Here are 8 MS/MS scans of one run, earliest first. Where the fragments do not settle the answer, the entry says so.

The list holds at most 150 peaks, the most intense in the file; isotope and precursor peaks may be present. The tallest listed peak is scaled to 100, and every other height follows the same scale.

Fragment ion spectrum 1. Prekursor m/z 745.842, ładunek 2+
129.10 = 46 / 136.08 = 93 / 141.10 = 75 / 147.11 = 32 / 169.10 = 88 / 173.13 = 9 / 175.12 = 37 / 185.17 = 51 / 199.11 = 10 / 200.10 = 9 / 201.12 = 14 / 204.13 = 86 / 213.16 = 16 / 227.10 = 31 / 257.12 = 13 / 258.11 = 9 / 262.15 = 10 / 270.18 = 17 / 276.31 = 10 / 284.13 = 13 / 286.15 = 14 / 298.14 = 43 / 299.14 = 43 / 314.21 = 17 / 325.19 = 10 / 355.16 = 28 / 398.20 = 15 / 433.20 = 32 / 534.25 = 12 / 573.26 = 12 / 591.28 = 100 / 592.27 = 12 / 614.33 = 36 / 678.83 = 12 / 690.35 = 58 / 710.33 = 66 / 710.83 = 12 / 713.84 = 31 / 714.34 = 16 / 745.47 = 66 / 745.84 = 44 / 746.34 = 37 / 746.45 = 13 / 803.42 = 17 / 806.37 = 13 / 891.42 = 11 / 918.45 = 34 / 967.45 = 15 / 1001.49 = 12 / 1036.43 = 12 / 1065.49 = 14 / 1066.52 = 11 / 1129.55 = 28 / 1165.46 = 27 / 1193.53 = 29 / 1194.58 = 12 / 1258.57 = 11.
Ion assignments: 591.28: y7, 169.10: b2, 204.13: y2, 141.10: a2, 710.33: y15²⁺, 690.35: y8, 185.17: internal IV-CO, 129.10: y1-H2O, 745.84: prec²⁺, 298.14: b3, 746.34: prec²⁺ isotope, 918.45: y10, 433.20: y5, 147.11: y1, 227.10: internal PE, 713.84: prec-CH4SO²⁺, 1193.53: y13, 355.16: b4, 1129.55: y13-CH4SO, 803.42: y9, 270.18: internal IVG, 714.34: prec-CH4SO²⁺ isotope, 213.16: internal IV, 1065.49: y11, 284.13: internal PEG, 573.26: y7-H2O, 534.25: y6, 1001.49: y11-CH4SO, 710.83: y15²⁺ isotope, 199.11: internal PE-CO, 258.11: internal EGA
Possible peptides:
  APEGAM(+15.99)DIVGTGGDGK: near certain
Modified residues: oxidation on M6; Theoretical neutral mass: 1489.6719 Da; Cleavages seen: 13 of 15; Protein match: Anthranilate phosphoribosyltransferase (trpD, A1B3Y5)

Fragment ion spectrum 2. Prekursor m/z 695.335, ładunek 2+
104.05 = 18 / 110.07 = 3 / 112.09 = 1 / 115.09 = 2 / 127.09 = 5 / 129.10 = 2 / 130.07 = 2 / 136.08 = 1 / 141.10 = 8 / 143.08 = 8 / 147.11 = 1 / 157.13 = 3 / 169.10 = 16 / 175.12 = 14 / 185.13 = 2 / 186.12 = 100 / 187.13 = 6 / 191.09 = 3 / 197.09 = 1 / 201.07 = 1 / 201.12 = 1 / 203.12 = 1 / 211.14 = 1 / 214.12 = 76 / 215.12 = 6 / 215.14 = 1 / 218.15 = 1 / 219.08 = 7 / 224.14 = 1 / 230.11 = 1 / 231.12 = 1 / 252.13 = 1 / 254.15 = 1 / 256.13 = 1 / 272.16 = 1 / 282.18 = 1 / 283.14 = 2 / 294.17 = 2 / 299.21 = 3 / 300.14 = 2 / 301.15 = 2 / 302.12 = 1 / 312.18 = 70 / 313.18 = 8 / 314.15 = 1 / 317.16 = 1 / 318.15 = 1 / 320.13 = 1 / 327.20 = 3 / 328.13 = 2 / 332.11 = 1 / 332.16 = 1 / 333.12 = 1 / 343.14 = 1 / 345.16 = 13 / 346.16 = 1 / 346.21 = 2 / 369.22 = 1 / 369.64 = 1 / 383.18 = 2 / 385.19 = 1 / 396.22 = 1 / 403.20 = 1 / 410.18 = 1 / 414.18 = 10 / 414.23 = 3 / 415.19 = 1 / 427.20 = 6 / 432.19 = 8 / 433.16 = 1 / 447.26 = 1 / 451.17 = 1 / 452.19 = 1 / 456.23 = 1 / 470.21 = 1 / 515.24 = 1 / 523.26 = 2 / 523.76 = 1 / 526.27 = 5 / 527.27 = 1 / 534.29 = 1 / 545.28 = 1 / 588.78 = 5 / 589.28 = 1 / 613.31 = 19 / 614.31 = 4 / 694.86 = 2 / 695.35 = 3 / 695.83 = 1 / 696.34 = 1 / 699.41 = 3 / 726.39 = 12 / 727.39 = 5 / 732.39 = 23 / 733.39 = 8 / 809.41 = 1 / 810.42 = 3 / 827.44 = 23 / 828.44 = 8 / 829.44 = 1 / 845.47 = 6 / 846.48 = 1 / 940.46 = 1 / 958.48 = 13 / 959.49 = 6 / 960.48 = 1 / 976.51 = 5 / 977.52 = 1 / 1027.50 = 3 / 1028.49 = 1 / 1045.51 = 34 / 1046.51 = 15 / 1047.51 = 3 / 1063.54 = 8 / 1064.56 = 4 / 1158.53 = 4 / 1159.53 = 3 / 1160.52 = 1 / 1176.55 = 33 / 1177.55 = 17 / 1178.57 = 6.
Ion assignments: 186.12: a2, 214.12: b2, 312.18: y2, 1045.51: y9, 1176.55: y10, 827.44: y7, 613.31: y5, 104.05: imm(M), 1177.55: y10 isotope, 1046.51: y9 isotope, 175.12: y1, 345.16: b3, 958.48: y8, 726.39: y6, 414.18: b4-H2O, 313.18: y2 isotope, 828.44: y7 isotope, 432.19: b4, 219.08: internal MS, 427.20: y3, 187.13: a2 isotope, 215.12: b2 isotope, 959.49: y8 isotope, 727.39: y6 isotope, 526.27: y4, 588.78: y10²⁺, 614.31: y5 isotope, 1158.53: y10-H2O, 110.07: imm(H), 1159.53: y10-H2O isotope, 1047.51: y9 2nd isotope, 191.09: internal MS-CO, 1027.50: y9-H2O, 810.42: y7-NH3, 300.14: internal VMS-H2O, 328.13: b3-NH3, 523.26: y9²⁺, 294.17: y2-H2O, 829.44: y7 2nd isotope, 589.28: y10²⁺ isotope, 320.13: internal SMT, 201.12: internal LS, 1028.49: y9-NH3, 451.17: internal MSMT, 527.27: y4 isotope, 318.15: internal VMS, 346.16: b3 isotope, 201.07: internal MS-H2O, 302.12: internal SMT-H2O, 215.14: internal TL, 960.48: y8 2nd isotope, 410.18: y3-NH3, 940.46: y8-H2O, 523.76: y9²⁺ isotope, 203.12: internal VM-CO, 231.12: internal VM, 317.16: a3, 197.09: b2-NH3, 112.09: imm(R-NH3)
Possible peptides:
  NVMSMTLSVDHR: near certain
Modified residues: none; Theoretical neutral mass: 1388.6541 Da; Cleavages seen: 10 of 11; Protein match: Acetyltransferase component of pyruvate dehydrogenase complex (Pden_3890, A1B8W2)

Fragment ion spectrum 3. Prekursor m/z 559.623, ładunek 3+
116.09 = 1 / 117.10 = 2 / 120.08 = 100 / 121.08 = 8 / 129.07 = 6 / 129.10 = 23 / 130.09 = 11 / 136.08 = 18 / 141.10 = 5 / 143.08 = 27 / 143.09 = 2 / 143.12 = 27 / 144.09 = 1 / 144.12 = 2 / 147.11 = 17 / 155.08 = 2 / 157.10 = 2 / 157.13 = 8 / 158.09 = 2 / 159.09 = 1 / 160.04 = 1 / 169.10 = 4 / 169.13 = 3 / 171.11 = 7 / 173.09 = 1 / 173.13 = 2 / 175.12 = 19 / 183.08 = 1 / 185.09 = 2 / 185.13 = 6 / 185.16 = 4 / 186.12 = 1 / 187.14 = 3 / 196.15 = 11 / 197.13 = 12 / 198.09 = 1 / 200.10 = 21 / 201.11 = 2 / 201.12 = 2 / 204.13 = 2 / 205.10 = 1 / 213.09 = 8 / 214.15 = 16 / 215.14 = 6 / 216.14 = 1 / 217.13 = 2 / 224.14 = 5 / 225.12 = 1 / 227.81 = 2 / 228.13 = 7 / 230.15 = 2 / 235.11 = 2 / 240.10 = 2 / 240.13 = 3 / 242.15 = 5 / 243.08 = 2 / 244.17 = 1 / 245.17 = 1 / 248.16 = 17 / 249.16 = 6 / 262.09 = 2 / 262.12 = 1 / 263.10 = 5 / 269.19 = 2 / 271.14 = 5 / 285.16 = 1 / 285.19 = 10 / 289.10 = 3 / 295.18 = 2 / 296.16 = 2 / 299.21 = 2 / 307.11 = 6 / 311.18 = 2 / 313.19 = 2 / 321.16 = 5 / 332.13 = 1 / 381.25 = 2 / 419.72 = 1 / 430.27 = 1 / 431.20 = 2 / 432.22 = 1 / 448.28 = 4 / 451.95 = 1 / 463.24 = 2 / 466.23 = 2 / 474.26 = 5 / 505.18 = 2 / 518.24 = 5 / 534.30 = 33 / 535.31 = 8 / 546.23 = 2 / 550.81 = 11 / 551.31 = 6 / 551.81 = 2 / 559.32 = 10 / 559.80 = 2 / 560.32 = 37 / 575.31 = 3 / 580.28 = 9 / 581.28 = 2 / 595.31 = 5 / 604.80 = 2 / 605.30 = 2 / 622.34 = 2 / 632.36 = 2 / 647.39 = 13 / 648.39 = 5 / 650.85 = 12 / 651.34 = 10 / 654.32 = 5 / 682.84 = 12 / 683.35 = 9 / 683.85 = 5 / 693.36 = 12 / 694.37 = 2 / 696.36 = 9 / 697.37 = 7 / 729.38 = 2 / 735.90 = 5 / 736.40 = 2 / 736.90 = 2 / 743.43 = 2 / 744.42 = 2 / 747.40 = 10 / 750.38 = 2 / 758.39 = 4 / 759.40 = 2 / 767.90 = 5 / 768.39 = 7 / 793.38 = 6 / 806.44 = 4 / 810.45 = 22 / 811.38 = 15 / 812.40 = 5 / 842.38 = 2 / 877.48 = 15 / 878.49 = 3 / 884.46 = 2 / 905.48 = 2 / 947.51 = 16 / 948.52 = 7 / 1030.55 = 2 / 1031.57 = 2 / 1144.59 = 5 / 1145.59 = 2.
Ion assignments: 534.30: y4, 143.08: b2, 810.45: y6, 200.10: b3, 175.12: y1, 136.08: imm(Y), 947.51: y7, 647.39: y5, 650.85: y11-CH4SO²⁺, 682.84: y11²⁺, 285.19: a4, 651.34: y11-CH4SO²⁺ isotope, 535.31: y4 isotope, 948.52: y7 isotope, 768.39: y13²⁺ isotope, 228.13: internal GIG, 735.90: y13-CH4SO²⁺, 474.26: y7²⁺, 1144.59: y9-CH4SO, 271.14: internal GVN, 767.90: y13²⁺, 648.39: y5 isotope, 321.16: y2-NH3, 604.80: y9²⁺, 313.19: b4, 295.18: b4-H2O, 736.40: y13-CH4SO²⁺ isotope, 1030.55: y8-CH4SO, 158.09: y1-NH3, 201.11: b3 isotope, 605.30: y9²⁺ isotope, 736.90: y13-CH4SO²⁺ 2nd isotope, 144.09: b2 isotope
Possible peptides:
  AAGIGVNM(+15.99)HYLPVYR: near certain
Modified residues: oxidation on M8; Theoretical neutral mass: 1675.8504 Da; Cleavages seen: 9 of 14; Protein match: DegT/DnrJ/EryC1/StrS aminotransferase (Pden_3557, A1B7Y3)
Probable second peptide in the scan: QIALINSMTK, charge 2, m/z 559.82; its peaks: 147.11: y1, 242.15: b2, 248.16: y2, 466.23: y4, 580.28: y5, 693.36: y6, 806.44: y7, 877.48: y8

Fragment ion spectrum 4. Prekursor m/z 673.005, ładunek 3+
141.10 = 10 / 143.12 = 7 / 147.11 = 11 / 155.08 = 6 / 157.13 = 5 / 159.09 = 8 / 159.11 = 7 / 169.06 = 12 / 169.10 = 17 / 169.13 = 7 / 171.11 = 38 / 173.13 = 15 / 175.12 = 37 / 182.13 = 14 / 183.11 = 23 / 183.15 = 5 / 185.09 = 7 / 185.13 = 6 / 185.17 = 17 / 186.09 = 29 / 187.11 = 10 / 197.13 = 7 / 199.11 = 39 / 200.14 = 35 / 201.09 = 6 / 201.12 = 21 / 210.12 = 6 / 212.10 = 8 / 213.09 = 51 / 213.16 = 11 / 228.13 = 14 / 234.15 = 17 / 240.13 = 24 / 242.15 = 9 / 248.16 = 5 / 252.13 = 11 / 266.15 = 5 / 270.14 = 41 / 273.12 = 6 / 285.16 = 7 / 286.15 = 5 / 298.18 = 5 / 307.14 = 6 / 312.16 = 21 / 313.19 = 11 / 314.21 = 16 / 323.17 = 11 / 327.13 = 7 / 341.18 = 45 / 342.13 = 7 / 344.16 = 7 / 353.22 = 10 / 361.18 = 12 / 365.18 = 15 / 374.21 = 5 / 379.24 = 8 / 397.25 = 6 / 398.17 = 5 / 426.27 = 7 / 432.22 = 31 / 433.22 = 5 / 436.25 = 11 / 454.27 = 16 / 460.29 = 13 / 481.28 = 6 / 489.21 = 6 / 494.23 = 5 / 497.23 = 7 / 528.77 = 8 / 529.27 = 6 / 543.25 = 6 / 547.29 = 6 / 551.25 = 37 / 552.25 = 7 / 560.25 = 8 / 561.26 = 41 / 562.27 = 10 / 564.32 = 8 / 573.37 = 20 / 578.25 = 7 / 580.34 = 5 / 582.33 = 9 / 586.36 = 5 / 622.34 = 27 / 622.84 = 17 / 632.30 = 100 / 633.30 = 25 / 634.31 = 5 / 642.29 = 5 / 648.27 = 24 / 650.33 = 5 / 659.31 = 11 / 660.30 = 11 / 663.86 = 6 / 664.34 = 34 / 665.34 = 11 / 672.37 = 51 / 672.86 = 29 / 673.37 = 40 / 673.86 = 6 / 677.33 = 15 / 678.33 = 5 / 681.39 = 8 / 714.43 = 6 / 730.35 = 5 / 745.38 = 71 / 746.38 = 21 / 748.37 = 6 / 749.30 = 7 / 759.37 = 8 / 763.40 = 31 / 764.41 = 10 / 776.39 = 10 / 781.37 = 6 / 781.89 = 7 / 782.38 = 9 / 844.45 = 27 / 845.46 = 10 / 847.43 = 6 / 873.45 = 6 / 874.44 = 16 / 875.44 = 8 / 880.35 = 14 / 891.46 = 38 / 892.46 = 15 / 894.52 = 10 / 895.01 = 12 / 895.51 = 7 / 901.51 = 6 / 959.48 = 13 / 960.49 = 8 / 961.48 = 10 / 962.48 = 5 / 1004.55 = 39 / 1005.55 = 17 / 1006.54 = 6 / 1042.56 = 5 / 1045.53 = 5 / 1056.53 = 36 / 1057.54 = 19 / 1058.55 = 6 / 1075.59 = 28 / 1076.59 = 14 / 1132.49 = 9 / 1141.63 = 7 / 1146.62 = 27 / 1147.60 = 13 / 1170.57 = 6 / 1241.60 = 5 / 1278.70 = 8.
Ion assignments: 632.30: y6, 745.38: y7, 561.26: y5, 175.12: y1, 1056.53: y10, 432.22: y4, 844.45: y8, 633.30: y6 isotope, 746.38: y7 isotope, 312.16: internal PDV, 1057.54: y10 isotope, 169.10: b2-H2O, 677.33: b7, 959.48: y9, 361.18: y3, 660.30: b7-NH3, 313.19: internal AAVA, 659.31: b7-H2O, 961.48: b10, 562.27: y5 isotope, 187.11: b2, 845.46: y8 isotope, 776.39: b8, 242.15: internal AAV, 528.77: y10²⁺, 960.49: y9 isotope, 759.37: b8-NH3, 285.16: internal VAN, 159.11: a2, 327.13: internal NPD, 344.16: y3-NH3, 847.43: b9, 543.25: y5-H2O, 273.12: y2-NH3, 1170.57: y11, 529.27: y10²⁺ isotope, 1058.55: y10 2nd isotope, 678.33: b7 isotope, 962.48: b10 isotope, 433.22: y4 isotope, 634.31: y6 2nd isotope, 398.17: internal ANPD
Possible peptides:
  VSFNSAAVANPDVIAEAADR: likely
  VSFNSAAVANPDVLAEAADR: long shot
I/L variants: identical fragment masses.
Probable second peptide in the scan: TPAALQVIGEMSK, charge 2, m/z 672.86; its peaks: 147.11: y1, 199.11: b2, 234.15: y2, 270.14: b3, 341.18: b4, 365.18: y3, 454.27: b5, 494.23: y4, 551.25: y5, 582.33: b6, 664.34: y6, 681.39: b7, 763.40: y7, 891.46: y8, 1004.55: y9, 1075.59: y10, 1146.62: y11

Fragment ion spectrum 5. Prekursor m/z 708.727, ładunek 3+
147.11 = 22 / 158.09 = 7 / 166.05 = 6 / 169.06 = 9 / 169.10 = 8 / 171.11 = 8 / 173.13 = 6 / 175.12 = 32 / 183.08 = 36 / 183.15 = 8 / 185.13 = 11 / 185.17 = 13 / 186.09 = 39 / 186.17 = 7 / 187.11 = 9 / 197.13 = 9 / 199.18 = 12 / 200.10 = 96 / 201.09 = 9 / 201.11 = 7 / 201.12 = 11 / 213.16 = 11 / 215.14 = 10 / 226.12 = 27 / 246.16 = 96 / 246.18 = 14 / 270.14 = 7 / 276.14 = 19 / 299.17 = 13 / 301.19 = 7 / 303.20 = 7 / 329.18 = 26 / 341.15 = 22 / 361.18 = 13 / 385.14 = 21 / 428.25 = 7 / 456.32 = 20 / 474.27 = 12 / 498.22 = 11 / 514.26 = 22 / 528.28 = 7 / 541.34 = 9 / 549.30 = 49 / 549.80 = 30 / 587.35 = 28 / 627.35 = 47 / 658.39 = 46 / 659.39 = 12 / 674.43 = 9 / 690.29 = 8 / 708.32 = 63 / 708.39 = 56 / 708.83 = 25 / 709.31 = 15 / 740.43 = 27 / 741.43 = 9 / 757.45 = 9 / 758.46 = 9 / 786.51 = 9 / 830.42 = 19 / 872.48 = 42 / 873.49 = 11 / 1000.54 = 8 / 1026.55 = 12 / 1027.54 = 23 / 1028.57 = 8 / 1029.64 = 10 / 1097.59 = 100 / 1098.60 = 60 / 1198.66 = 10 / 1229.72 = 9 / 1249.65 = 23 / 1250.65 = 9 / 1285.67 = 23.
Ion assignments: 1097.59: y10, 246.16: y2, 200.10: b2, 1098.60: y10 isotope, 549.30: y10²⁺, 627.35: b7, 658.39: y6, 872.48: y8, 183.08: b2-NH3, 175.12: y1, 549.80: y10²⁺ isotope, 587.35: y5, 226.12: internal PQ, 740.43: b8, 329.18: internal SGAI, 1285.67: y12, 341.15: internal PQD, 514.26: b6, 299.17: b3, 185.17: internal IV-CO, 361.18: y3, 474.27: y4, 659.39: y6 isotope, 185.13: internal AI, 873.49: y8 isotope, 213.16: internal IV, 1198.66: y11, 187.11: internal VS, 741.43: b8 isotope, 757.45: y7, 758.46: y7 isotope, 171.11: internal VA, 1000.54: y9, 169.10: internal VS-H2O, 158.09: y1-NH3, 201.11: b2 isotope
Possible peptides:
  AQVSGAIIVSTPQDVALIDAR: near certain
Modified residues: none; Theoretical neutral mass: 2123.1586 Da; Cleavages seen: 17 of 20; Protein match: Iron-sulfur cluster carrier protein (Pden_0581, A1AZJ9)

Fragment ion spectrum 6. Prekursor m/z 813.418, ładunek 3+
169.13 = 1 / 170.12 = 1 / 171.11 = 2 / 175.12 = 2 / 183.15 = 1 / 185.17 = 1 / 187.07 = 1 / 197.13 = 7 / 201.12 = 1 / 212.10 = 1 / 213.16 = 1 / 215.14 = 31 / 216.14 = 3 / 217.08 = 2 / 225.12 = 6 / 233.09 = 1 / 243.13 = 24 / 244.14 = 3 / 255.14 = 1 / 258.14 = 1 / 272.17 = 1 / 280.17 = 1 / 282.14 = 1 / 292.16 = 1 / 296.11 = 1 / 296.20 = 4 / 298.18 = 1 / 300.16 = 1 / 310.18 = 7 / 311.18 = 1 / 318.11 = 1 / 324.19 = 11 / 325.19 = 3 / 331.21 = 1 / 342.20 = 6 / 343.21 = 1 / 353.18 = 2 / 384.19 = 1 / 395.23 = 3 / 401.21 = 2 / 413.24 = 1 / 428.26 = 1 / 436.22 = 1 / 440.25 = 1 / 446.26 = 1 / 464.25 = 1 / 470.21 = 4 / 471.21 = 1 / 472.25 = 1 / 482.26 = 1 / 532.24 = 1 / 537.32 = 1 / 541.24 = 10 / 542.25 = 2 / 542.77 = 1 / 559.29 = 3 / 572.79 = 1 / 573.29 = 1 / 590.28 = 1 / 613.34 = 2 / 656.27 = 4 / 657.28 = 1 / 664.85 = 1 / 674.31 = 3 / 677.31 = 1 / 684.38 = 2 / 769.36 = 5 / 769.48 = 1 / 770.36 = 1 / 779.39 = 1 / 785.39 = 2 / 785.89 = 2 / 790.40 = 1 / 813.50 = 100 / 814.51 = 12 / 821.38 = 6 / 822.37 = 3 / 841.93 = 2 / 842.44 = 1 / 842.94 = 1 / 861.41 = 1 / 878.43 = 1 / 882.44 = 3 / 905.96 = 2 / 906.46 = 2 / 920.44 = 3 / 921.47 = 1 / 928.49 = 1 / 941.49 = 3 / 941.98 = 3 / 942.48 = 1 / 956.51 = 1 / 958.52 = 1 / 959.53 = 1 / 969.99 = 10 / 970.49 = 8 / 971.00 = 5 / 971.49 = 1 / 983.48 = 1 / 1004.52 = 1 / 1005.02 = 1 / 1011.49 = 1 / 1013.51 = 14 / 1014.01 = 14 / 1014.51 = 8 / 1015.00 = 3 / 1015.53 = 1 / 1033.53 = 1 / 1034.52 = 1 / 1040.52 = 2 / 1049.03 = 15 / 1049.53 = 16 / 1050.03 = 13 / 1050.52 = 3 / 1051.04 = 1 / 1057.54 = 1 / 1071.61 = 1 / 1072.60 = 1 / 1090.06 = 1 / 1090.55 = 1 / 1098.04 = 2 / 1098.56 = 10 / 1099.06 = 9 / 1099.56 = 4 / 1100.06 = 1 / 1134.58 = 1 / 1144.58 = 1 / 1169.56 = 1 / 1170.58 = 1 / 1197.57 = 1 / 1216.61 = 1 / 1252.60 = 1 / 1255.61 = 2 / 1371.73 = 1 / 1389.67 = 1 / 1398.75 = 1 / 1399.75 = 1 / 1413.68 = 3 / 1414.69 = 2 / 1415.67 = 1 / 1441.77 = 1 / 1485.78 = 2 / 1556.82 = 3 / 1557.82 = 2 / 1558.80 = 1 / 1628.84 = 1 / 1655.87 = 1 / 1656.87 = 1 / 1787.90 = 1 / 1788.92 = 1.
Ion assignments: 215.14: a2, 243.13: b2, 1049.53: y19²⁺ isotope, 1049.03: y19²⁺, 1013.51: y18²⁺, 1014.01: y18²⁺ isotope, 1050.03: y19²⁺ 2nd isotope, 324.19: b3-H2O, 1098.56: y20²⁺, 541.24: y4, 969.99: y17²⁺, 1099.06: y20²⁺ isotope, 1014.51: y18²⁺ 2nd isotope, 970.49: y17²⁺ isotope, 310.18: y2, 225.12: b2-H2O, 342.20: b3, 769.36: y6, 971.00: y17²⁺ 2nd isotope, 1099.56: y20²⁺ 2nd isotope, 470.21: y3, 656.27: y5, 1050.52: y19²⁺ 3rd isotope, 395.23: b4-H2O, 325.19: b3-H2O isotope, 941.49: y16²⁺, 882.44: y7, 1556.82: b15, 244.14: b2 isotope, 1413.68: y12, 216.14: a2 isotope, 905.96: y15²⁺, 1557.82: b15 isotope, 1414.69: y12 isotope, 542.25: y4 isotope, 906.46: y15²⁺ isotope, 171.11: internal VA, 785.39: y13²⁺, 1040.52: y19-NH3²⁺, 841.93: y14²⁺, 785.89: y13²⁺ isotope, 770.36: y6 isotope, 971.49: y17²⁺ 3rd isotope, 842.44: y14²⁺ isotope, 1011.49: y8, 300.16: internal LDA, 482.26: b5-H2O, 185.17: internal LV-CO, 532.24: internal PFSAE, 1100.06: y20²⁺ 3rd isotope, 292.16: y2-H2O, 842.94: y14²⁺ 2nd isotope, 413.24: b4, 1169.56: y10, 258.14: internal VAS, 471.21: y3 isotope, 213.16: internal LV, 343.21: b3 isotope, 657.28: y5 isotope, 1090.06: y20-NH3²⁺, 187.07: internal DA
Possible peptides:
  ELVASGAQLRPFSAEILDAC(+57.02)YK: near certain
Modified residues: carbamidomethylation on C20; Theoretical neutral mass: 2437.2311 Da; Cleavages seen: 17 of 21; Protein match: TRAP dicarboxylate transporter-DctP subunit (Pden_1563, A1B2B9)

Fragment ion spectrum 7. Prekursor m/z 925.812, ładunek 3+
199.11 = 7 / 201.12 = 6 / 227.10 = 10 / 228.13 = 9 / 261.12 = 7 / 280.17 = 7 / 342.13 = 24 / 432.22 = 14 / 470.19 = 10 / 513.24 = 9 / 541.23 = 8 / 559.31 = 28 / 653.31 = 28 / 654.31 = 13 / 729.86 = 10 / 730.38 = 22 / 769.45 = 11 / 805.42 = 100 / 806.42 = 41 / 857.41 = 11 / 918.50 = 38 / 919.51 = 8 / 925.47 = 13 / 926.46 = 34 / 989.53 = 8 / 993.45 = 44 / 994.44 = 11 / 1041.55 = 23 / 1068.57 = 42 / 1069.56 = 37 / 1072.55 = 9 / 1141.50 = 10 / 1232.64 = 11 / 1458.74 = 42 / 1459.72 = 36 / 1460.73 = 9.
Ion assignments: 805.42: y7, 1458.74: y13, 806.42: y7 isotope, 918.50: y8, 559.31: y10²⁺, 342.13: internal PED, 1041.55: b11, 432.22: y4, 654.31: internal PEDQAL, 1232.64: y11, 857.41: b9, 227.10: internal PE, 470.19: internal PEDQ, 729.86: y13²⁺, 228.13: internal GLG, 989.53: y9, 541.23: internal PEDQA, 919.51: y8 isotope, 261.12: internal PY, 199.11: internal PE-CO
Possible peptides:
  VAC(+57.02)ALDGLGIAYLPEDQALPYIAEGR: very likely
Modified residues: carbamidomethylation on C3; Theoretical neutral mass: 2774.3949 Da; Cleavages seen: 9 of 25; Protein match: Transcriptional regulator, LysR family (Pden_3237, A1B724)

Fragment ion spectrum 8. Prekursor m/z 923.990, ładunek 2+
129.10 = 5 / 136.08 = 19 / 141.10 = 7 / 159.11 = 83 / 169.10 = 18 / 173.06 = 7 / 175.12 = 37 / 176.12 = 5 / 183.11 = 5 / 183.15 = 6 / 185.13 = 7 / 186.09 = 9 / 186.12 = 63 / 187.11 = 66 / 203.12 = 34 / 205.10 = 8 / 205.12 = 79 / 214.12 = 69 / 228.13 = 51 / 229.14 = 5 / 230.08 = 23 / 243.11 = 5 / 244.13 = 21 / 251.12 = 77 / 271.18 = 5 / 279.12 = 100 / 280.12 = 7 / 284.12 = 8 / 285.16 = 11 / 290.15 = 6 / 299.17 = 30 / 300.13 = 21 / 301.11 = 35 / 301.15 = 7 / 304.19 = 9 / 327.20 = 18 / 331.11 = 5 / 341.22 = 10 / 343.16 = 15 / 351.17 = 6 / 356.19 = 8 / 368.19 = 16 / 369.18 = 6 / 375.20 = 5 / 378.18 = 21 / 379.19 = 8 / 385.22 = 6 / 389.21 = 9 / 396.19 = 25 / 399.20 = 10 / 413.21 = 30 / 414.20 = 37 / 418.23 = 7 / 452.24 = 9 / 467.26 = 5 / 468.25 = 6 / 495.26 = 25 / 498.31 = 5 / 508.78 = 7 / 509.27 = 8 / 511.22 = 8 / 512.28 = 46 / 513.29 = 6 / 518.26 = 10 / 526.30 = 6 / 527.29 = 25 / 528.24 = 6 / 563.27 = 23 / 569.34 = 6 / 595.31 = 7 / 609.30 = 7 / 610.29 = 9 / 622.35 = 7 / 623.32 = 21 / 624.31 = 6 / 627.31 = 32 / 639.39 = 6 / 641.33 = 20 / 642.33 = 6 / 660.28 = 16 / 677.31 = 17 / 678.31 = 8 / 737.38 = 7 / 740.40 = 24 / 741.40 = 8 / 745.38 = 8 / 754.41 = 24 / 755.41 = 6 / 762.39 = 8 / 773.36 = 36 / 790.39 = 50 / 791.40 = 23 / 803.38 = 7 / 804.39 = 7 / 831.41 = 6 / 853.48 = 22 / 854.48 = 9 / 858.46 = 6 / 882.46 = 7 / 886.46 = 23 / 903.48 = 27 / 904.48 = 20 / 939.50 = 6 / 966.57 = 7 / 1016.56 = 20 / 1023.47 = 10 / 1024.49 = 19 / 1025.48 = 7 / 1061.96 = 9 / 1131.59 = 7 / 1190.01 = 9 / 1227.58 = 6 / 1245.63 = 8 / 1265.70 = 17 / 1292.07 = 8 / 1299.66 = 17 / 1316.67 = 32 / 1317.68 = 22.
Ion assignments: 279.12: b2, 205.12: y2, 251.12: a2, 187.11: y2-H2O, 790.39: b7, 773.36: b7-NH3, 301.11: internal DGGA, 1316.67: b13, 299.17: internal ALN, 903.48: b8, 563.27: b5, 886.46: b8-NH3, 230.08: internal DGG, 1317.68: b13 isotope, 300.13: internal GQN, 378.18: b3, 904.48: b8 isotope, 1016.56: b9, 327.20: internal LNV, 677.31: b6, 1299.66: b13-NH3, 660.28: b6-NH3, 343.16: internal LDGG, 285.16: internal VGQ, 399.20: internal VGQN, 341.22: internal NIL, 186.09: internal GGA, 304.19: y3, 1245.63: b12, 678.31: b6 isotope, 356.19: internal QNI, 762.39: a7, 418.23: y4, 280.12: b2 isotope, 1131.59: b10, 831.41: y9
Possible peptides:
  FMVGQNILLDGGALNVSV: near certain
Modified residues: none; Theoretical neutral mass: 1845.9659 Da; Cleavages seen: 13 of 17; Protein match: Short-chain dehydrogenase/reductase SDR (Pden_2349, A1B4J5)

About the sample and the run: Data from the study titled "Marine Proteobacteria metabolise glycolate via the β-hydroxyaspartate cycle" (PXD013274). Sample source (organism): Paracoccus denitrificans PD1222. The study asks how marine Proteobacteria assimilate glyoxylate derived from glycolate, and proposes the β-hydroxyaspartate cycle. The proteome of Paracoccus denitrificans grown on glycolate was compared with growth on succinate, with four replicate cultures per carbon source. Peptides were produced with trypsin as the protease. Acquisition was done on Q Exactive.